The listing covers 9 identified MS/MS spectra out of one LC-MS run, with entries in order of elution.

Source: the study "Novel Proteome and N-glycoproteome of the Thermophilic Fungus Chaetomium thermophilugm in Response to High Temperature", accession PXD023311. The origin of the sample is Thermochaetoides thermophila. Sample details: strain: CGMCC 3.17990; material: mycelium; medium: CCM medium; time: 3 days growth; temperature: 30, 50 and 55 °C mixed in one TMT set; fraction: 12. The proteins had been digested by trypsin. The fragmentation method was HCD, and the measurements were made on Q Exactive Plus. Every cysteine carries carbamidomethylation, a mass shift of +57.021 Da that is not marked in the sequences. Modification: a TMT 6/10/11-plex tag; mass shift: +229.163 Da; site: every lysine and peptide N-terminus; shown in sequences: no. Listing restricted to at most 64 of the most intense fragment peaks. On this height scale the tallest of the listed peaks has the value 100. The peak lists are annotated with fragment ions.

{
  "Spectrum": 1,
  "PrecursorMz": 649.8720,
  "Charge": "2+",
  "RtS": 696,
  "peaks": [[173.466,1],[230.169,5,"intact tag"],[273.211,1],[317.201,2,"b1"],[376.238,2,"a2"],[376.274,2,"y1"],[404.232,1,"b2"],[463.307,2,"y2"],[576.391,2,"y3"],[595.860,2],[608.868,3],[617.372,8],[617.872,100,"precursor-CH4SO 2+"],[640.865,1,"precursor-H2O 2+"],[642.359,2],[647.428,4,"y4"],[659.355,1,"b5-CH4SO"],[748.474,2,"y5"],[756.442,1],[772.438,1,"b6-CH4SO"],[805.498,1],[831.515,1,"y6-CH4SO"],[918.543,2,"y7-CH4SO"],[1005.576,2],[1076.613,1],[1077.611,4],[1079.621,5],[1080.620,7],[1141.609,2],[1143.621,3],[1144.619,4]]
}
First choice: SSM(ox)TALSK
Confidence in the match: probable, 90%
Other candidates: -
Chemical formula: C49[13C]8H101N11[15N]2O18S | Bond coverage: 7 of 7 | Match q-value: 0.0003 | Protein's organism: Chaetomium thermophilum

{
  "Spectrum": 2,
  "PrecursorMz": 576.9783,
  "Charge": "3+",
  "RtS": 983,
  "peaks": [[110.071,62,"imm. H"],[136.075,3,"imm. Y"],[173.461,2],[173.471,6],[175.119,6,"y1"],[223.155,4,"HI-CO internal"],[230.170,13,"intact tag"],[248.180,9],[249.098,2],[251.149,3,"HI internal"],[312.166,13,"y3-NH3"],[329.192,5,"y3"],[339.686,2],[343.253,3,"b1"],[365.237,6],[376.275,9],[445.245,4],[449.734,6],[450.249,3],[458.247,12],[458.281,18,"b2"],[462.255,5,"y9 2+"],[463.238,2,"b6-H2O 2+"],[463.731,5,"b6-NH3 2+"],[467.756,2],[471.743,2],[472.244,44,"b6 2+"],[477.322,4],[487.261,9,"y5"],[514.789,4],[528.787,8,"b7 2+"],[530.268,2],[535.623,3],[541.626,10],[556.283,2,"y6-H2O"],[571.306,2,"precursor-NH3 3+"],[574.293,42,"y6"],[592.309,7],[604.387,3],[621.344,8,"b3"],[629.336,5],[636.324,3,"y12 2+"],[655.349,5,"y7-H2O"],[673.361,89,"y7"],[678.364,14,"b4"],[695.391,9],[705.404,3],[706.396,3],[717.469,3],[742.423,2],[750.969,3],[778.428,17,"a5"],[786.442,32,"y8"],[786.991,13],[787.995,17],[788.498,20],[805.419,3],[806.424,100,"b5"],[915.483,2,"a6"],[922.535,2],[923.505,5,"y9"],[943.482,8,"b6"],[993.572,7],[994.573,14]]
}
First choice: LDYGQHIVSGTPGR
Confidence in the match: confident, 99%
Other candidates: -
Chemical formula: C73[13C]4H122N21[15N]O23 | Bond coverage: 11 of 13 | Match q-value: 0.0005 | Protein's organism: Chaetomium thermophilum

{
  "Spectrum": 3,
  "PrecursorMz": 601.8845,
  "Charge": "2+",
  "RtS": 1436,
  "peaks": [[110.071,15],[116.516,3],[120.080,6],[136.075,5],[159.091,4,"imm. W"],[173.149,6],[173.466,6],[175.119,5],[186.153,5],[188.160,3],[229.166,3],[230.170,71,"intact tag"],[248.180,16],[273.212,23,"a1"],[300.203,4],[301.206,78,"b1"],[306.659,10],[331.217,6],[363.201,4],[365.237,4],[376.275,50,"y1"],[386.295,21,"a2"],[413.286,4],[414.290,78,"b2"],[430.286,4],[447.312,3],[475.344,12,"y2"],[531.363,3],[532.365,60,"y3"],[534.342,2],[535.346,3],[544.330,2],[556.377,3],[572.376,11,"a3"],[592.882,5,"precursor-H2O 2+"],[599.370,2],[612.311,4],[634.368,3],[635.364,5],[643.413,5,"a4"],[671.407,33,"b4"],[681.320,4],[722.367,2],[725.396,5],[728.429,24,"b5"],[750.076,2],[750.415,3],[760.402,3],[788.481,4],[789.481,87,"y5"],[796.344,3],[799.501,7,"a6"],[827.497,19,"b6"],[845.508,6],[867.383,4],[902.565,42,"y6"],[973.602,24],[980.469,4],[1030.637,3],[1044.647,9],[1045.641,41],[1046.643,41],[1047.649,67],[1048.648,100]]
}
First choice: AIWAGVK
Confidence in the match: probable, 90%
Other candidates: -
Chemical formula: C52[13C]8H97N11[15N]2O12 | Bond coverage: 5 of 6 | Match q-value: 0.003 | Protein's organism: Chaetomium thermophilum
Further peaks fit a co-eluting peptide: HMNLVLADTEEFR, charge 3, m/z 601.98; its peaks: y1 175.119, b3 612.311, y5 681.320, b4 725.396, y6 796.344, y7 867.383, y8 980.469

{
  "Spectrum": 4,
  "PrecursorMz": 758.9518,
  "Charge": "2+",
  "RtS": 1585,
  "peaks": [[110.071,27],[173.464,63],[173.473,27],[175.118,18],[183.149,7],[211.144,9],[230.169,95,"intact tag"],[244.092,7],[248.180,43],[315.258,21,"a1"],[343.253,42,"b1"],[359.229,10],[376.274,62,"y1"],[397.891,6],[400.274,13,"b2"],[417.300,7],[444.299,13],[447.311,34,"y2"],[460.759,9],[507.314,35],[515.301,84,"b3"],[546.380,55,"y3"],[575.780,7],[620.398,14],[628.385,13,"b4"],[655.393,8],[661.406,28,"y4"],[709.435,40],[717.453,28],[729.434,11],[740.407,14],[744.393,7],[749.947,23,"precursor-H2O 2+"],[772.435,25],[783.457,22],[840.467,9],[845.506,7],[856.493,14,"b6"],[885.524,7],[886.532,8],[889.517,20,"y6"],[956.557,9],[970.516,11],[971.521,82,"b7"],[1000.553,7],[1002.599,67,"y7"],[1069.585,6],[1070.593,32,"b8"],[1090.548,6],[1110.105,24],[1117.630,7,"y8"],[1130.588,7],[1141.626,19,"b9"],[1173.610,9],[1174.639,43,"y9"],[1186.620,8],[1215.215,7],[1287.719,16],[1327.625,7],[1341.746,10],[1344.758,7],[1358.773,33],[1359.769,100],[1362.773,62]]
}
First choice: LGDLEVDVAK
Confidence in the match: confident, 99%
Other candidates: -
Chemical formula: C62[13C]8H119N13[15N]2O21 | Bond coverage: 8 of 9 | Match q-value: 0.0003 | Protein's organism: Chaetomium thermophilum

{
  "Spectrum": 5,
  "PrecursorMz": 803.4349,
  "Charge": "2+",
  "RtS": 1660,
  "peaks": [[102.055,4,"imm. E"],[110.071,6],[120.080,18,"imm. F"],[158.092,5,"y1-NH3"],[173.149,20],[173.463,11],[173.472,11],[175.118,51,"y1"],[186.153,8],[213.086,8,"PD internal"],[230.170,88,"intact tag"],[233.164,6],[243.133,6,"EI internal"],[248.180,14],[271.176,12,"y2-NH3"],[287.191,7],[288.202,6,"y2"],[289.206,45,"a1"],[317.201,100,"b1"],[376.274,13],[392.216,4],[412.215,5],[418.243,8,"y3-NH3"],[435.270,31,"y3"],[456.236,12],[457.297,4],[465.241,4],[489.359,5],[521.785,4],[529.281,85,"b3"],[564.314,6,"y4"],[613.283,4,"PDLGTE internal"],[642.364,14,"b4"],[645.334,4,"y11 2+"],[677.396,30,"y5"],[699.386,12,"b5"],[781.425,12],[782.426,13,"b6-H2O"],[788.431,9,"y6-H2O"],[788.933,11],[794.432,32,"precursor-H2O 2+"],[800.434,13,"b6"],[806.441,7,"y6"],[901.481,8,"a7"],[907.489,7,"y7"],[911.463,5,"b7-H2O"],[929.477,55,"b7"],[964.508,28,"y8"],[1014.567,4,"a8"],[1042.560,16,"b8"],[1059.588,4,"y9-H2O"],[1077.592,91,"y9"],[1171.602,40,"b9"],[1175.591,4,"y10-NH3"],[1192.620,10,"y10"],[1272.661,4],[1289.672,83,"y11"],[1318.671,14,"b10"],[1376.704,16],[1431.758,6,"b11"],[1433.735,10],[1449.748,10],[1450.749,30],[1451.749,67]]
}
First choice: SPDLGTEIEFIR
Confidence in the match: confident, 99%
Other candidates: -
Chemical formula: C69[13C]4H117N16[15N]O23 | Bond coverage: 11 of 11 | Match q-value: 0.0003 | Protein's organism: Chaetomium thermophilum

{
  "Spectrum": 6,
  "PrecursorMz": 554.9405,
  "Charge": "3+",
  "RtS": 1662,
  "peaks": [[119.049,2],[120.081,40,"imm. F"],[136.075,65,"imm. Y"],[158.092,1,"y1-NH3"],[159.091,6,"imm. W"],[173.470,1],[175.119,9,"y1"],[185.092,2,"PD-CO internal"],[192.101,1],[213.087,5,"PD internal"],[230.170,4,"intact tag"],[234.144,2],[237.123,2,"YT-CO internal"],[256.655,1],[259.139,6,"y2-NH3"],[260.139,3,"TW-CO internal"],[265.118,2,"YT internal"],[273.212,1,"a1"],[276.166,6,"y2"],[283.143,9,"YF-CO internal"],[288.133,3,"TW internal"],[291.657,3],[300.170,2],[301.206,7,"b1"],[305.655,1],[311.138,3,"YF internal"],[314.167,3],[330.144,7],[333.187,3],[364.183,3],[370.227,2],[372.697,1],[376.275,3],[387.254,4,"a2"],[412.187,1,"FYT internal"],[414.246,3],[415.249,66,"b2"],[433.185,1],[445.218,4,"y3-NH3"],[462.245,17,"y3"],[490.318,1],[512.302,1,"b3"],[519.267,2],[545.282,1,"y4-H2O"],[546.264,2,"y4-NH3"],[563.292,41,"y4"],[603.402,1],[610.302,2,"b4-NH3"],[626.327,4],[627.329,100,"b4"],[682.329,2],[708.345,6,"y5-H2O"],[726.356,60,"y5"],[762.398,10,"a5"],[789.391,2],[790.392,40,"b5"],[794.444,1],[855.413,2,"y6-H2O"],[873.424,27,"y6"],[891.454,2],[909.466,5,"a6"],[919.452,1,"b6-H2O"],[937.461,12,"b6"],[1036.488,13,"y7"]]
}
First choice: ANPDYFYTWTR
Confidence in the match: confident, 99%
Other candidates: -
Chemical formula: C76[13C]4H108N17[15N]O21 | Bond coverage: 10 of 10 | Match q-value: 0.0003 | Protein's organism: Chaetomium thermophilum

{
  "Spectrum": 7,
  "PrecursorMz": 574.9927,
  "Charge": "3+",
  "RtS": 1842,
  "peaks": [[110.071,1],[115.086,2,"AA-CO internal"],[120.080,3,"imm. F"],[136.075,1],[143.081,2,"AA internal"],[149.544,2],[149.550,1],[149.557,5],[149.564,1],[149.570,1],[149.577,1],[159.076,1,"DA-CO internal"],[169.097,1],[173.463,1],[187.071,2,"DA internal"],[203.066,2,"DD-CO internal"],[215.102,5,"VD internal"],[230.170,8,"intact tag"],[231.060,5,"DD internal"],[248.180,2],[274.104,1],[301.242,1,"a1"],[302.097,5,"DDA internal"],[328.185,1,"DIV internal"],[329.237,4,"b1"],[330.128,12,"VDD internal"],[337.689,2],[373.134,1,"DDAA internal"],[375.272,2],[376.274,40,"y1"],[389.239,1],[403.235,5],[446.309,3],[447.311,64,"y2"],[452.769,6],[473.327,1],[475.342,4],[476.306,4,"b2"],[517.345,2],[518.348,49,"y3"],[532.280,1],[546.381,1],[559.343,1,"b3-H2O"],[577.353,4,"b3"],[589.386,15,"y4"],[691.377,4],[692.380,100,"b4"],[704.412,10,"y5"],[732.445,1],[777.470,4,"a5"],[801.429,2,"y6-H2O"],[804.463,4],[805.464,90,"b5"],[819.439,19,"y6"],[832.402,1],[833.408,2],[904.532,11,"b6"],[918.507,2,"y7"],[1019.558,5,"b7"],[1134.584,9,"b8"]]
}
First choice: VFTDIVDDAAAK
Confidence in the match: confident, 99%
Other candidates: -
Chemical formula: C72[13C]8H129N15[15N]2O24 | Bond coverage: 11 of 11 | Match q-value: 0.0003 | Protein's organism: Chaetomium thermophilum

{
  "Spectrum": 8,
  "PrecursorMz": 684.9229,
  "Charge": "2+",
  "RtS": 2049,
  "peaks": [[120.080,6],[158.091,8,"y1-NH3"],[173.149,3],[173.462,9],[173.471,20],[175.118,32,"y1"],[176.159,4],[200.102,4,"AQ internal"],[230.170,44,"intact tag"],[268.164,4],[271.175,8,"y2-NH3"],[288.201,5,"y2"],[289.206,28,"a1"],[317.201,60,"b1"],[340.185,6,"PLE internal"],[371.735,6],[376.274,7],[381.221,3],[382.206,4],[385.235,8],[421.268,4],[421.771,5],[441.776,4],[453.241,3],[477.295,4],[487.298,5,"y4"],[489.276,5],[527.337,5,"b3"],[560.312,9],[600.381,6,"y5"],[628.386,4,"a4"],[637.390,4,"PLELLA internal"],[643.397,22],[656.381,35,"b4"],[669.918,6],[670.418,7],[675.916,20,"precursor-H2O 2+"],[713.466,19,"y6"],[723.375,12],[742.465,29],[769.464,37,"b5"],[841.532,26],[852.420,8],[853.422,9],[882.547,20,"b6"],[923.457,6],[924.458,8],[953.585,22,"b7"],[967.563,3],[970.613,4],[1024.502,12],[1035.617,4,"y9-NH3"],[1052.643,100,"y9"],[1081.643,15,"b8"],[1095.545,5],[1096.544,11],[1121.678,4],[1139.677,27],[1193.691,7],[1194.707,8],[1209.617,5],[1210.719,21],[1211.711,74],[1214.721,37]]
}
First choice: SPLELLAQLR
Confidence in the match: confident, 99%
Other candidates: -
Chemical formula: C59[13C]4H110N15[15N]O17 | Bond coverage: 8 of 9 | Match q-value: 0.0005 | Protein's organism: Chaetomium thermophilum

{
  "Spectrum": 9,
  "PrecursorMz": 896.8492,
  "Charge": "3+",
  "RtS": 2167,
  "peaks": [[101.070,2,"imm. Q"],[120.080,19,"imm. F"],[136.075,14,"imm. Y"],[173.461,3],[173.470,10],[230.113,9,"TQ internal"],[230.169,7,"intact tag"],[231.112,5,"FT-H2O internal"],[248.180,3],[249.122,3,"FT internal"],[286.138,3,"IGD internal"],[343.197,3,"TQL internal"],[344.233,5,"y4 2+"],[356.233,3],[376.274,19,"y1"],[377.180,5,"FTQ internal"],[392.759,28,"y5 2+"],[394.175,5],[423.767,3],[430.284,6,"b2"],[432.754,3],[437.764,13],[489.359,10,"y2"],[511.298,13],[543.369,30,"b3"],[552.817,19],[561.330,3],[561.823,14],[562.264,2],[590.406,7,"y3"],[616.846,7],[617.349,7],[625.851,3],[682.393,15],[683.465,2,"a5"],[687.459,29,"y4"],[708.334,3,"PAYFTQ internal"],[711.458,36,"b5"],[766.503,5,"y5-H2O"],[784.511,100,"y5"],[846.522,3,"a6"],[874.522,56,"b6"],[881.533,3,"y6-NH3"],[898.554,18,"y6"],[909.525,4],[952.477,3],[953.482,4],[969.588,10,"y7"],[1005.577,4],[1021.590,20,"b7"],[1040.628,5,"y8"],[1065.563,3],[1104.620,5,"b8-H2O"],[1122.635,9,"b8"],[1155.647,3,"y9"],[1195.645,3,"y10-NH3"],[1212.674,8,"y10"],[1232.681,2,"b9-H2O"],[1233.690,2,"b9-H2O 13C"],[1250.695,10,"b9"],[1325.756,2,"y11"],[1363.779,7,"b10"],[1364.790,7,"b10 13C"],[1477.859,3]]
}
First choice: SILPAYFTQLIGDAANPPTLK
Confidence in the match: confident, 99%
Other candidates: -
Chemical formula: C120[13C]8H204N26[15N]2O34 | Bond coverage: 18 of 20 | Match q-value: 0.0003 | Protein's organism: Chaetomium thermophilum